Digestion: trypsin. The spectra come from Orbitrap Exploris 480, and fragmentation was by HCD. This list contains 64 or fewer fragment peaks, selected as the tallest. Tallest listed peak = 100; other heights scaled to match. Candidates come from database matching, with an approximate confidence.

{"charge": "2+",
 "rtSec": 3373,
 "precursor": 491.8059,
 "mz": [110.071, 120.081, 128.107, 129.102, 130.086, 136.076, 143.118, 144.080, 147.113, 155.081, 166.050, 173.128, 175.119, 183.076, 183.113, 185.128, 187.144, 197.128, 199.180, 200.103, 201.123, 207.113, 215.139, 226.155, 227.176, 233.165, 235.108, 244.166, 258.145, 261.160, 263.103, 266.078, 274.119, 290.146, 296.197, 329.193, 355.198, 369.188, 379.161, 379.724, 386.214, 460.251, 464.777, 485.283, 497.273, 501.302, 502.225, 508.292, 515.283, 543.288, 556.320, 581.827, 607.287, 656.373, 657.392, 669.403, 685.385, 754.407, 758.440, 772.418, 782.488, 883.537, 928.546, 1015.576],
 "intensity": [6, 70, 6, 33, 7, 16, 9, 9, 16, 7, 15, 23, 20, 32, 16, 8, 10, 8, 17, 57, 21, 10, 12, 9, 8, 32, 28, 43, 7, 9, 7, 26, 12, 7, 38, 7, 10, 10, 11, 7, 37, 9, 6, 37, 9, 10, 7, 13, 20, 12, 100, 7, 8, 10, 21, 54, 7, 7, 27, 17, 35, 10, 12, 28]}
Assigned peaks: y1 175.119, y3 329.193, y4 386.214, y5 485.283, y6 556.320, y7 669.403, y8 782.488, y9 883.537, b2 201.123, y4-NH3 369.188, b2-H2O 183.113, b3-H2O 296.197, a2 173.128
First choice: VTLIAVGPGR, very high
Chemical formula: C44H79N13O12
Calculated mass: 981.5971 Da
Precursor error: +0.1 ppm
Neutral mass: 981.597 Da
Residues whose order the peaks leave open: P8-G9